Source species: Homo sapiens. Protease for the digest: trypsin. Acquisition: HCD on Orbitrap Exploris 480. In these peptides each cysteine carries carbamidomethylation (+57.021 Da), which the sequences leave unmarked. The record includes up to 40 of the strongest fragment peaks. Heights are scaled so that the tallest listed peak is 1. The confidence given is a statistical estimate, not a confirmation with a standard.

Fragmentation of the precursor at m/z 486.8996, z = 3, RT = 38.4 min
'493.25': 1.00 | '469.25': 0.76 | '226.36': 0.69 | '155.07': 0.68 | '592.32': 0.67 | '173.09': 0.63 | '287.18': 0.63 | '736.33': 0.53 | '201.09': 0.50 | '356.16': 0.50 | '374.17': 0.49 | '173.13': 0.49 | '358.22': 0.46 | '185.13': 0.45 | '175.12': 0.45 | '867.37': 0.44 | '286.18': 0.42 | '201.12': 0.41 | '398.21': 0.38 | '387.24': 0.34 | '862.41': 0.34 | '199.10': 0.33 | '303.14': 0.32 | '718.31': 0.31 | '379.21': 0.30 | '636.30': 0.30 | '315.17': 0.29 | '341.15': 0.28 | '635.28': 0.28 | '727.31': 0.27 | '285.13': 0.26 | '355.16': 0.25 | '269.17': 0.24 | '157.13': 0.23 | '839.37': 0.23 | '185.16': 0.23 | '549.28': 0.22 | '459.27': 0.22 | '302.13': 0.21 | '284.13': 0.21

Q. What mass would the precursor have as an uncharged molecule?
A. In daltons, 1457.677, from (m/z − 1.00728) × 3.

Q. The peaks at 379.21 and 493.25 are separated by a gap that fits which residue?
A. The spacing of 114.04 matches asparagine (N), whose residue mass is 114.04.

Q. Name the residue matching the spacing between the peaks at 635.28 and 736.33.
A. The observed gap, 101.05, agrees with the residue mass of threonine (T), 101.05.

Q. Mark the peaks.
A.
- 175.12: y1
- 315.17: a3
- 379.21: y3
- 493.25: y4
- 592.32: y5
- 635.28: b5
- 718.31: b6-H2O
- 736.33: b6
- 839.37: a7
- 867.37: b7

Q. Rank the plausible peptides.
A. ERGYETMVNFGR
Confidence: 99%

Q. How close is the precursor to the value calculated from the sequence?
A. With a calculated m/z of 486.8980, the error comes to +3.3 ppm.

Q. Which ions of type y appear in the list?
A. y1, y3, y4 and y5.

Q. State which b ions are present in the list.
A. b5, b6 and b7.

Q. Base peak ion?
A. m/z 493.25 = y4; the last 4 residues (NFGR), charge 1+.